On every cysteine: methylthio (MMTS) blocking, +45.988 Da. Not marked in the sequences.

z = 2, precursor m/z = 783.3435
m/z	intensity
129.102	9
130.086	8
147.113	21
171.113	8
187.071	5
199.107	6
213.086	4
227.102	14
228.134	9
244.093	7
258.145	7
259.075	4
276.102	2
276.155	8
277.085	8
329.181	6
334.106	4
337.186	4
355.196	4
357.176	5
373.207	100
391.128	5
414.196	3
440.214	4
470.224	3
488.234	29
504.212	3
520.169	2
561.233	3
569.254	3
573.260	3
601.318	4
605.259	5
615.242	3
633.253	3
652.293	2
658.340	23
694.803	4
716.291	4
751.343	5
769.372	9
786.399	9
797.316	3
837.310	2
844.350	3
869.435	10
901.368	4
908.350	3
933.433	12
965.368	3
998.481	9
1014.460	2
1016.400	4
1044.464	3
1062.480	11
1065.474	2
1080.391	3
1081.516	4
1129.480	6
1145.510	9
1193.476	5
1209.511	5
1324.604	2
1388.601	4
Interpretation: LGGEM[Oxidation]EM[Oxidation]QGIDPEK
Confidence: 99%
Competing matches: n/a
Mods: oxidation on M5 and oxidation on M7 | Chemical formula: C63H104N16O26S2 | Theoretical neutral mass: 1564.6749 Da | Intensity explained: 93% | Cleavages seen: 12 of 13 | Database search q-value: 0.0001 | Order not shown by the fragments: L1-G2
What each peak is: 129.102 = y1-H2O+, 130.086 = y1-NH3+, 147.113 = y1+, 171.113 = b2+, 187.071 = int GE, 199.107 = int PE-CO, 213.086 = int DP, 227.102 = int PE, 228.134 = b3+, 244.093 = int GGE, 258.145 = y2-H2O+, 259.075 = int EM[Oxidation]-H2O, 276.102 = int M[Oxidation]Q, 276.155 = y2+, 277.085 = int EM[Oxidation], 329.181 = a4+, 334.106 = int GEM[Oxidation], 355.196 = y3-H2O+, 357.176 = b4+, 373.207 = y3+, 391.128 = int GGEM[Oxidation], 414.196 = int QGID, 440.214 = b5-CH4SO+, 470.224 = y4-H2O+, 488.234 = y4+, 504.212 = b5+, 569.254 = b6-CH4SO+, 573.260 = y10-CH4SO++, 601.318 = y5+, 605.259 = y10++, 615.242 = b6-H2O+, 633.253 = b6+, 658.340 = y6+, 716.291 = b7-CH4SO+, 751.343 = parent-CH4SO++, 769.372 = y7-NH3+, 786.399 = y7+, 844.350 = b8-CH4SO+, 869.435 = y8-CH4SO+, 901.368 = b9-CH4SO+, 908.350 = b8+, 933.433 = y8+, 965.368 = b9+, 998.481 = y9-CH4SO+, 1014.460 = b10-CH4SO+, 1044.464 = y9-H2O+, 1062.480 = y9+, 1129.480 = b11-CH4SO+, 1145.510 = y10-CH4SO+, 1193.476 = b11+, 1209.511 = y10+, 1388.601 = y13-CH4SO+

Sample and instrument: Species of origin: Marchantia polymorpha. The peptides result from digestion with trypsin. Recorded with HCD fragmentation (instrument: Orbitrap Exploris 480).